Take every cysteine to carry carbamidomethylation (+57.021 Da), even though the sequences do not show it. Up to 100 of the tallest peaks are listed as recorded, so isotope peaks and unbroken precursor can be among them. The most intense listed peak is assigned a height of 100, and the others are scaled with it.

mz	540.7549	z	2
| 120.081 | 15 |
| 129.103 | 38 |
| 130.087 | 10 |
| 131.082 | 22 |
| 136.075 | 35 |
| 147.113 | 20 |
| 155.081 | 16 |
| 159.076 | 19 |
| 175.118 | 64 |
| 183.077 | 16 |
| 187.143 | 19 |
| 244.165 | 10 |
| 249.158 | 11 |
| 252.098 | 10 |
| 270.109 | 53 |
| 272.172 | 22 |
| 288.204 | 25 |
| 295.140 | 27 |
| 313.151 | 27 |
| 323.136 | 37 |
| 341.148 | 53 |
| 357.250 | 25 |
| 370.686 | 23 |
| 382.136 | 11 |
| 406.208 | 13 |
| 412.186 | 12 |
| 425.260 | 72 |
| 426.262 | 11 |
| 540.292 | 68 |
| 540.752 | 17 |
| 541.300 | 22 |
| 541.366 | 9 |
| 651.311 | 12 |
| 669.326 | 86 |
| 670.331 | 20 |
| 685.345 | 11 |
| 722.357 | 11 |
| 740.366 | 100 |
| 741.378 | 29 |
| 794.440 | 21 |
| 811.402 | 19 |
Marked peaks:
y1+ +R 175.118
y2+ +I 288.204
y3+ +H 425.260
y5+ +ED 669.326
y6+ +A 740.366
y6++ 370.686
y7+ +A 811.402
y7++ 406.208
b2+ +(pyro)-QA 183.077
b3+ +S 270.109
b4+ +A 341.148
b5+ +A 412.186
y5-H2O+ 651.311
y6-H2O+ 722.357
b3-H2O+ 252.098
b4-H2O+ 323.136
a2+ 155.081
a4+ 313.151
int. AS-CO 131.082
int. AS 159.076
int. EDH 382.136
y3+ M+1 426.262
y5+ M+1 670.331
Possible peptides: {"(pyro)-QASAAEDHIR": "confident, 99%"}
Elemental formula: C44H69N15O17 | Error: -4.0 ppm | Cleavages seen: 7 of 9

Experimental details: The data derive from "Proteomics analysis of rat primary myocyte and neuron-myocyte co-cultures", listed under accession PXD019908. Source organism: Rattus norvegicus. Sample conditions: material: neonatal cardiomyocyte and sympathetic neuron co-culture cells; treatment: co-culture with sympathetic stellate neurons. The peptides result from digestion with trypsin. The peptides were measured on Q Exactive.